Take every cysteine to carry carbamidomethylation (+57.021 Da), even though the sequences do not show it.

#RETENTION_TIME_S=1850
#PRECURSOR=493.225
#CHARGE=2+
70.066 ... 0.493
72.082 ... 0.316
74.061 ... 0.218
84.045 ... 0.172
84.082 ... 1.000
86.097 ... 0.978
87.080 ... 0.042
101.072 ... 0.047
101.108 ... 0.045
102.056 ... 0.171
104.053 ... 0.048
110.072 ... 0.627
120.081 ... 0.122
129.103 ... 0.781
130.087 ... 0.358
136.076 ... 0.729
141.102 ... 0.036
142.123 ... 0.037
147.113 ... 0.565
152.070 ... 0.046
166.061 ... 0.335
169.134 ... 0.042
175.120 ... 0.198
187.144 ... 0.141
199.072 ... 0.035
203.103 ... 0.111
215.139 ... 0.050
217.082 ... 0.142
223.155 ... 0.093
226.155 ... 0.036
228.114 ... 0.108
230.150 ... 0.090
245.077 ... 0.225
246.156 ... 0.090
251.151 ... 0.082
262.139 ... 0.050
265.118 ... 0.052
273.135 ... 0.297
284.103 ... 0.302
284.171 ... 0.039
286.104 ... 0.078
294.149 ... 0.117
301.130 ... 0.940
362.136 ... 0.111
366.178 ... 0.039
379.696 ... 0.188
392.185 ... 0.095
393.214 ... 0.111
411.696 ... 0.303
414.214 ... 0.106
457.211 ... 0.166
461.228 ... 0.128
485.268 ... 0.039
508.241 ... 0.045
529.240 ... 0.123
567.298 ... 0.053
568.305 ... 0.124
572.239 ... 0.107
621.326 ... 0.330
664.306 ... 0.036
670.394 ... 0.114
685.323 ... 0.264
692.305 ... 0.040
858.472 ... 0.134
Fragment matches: K-NH3 immonium at 84.082 | L/I immonium at 86.097 | b2 at 301.130 | y1-H2O at 129.103 | Y immonium at 136.076 | H immonium at 110.072 | y1 at 147.113 | y1-NH3 at 130.087 | y5-CH4SO at 621.326 | y6 2+ at 411.696 | a2 at 273.135 | y5 at 685.323 | y6-CH4SO 2+ at 379.696 | y3 at 457.211 | prec-CH4SO 2+ at 461.228 | b4 at 529.240 | y2 at 294.149 | y3-CH4SO at 393.214 | y4 at 572.239 | b3 at 414.214 | int. LDY at 392.185 | int. HL-CO at 223.155 | y2-CH4SO at 230.150 | int. HL at 251.151 | M immonium at 104.053 | K immonium at 101.108 | y4-CH4SO at 508.241 | b5 at 692.305 | int. HLD at 366.178 | a5 at 664.306
ID: YHLDYM[+15.9949]K
Conf.: 99%
Alternative assignments: none
Molecular formula: C45H64N10O13S
Calculated mass: 984.4375 Da
Explained intensity: 67%
Backbone bonds with an ion: 6 of 6
Observed mass: 984.435 Da
Order taken from the database: none

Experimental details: Sample: Paracoccus denitrificans PD1222. Enzymatic digestion was performed using trypsin. The peptides were measured on Q Exactive.